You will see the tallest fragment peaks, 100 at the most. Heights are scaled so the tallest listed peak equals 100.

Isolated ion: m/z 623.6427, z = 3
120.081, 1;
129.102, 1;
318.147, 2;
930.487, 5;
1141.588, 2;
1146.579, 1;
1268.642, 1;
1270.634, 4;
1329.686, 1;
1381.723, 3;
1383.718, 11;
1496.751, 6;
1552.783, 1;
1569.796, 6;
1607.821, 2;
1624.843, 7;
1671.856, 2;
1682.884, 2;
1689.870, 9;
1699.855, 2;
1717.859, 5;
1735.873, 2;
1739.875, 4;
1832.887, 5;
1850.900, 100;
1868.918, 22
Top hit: EDKDLYIRWKGPSFD (90%)
Chemical formula: C86H125N21O26; Monoisotopic mass: 1867.9105 Da; Precursor mass error: -2.2 ppm; Bonds covered: 6 of 14; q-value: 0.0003; Source protein: Dipeptidyl peptidase 3 (DPP3, A0AAA9T7D8); Position in protein: 450-464; Observed mass: 1867.906 Da; Order not fixed by the main ion series: Y6-F14
Fragment ions:
precursor: 1868.918
y13: 1624.843
y12: 1496.751
b14-H2O: 1717.859
y14: 1739.875
y11: 1381.723
b14: 1735.873
y13-NH3: 1607.821
b10-H2O: 1329.686
y10: 1268.642
immonium F: 120.081

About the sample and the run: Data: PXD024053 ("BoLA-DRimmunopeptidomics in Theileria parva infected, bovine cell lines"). The sample was taken from Bos taurus. Enzyme: none (no digestion step).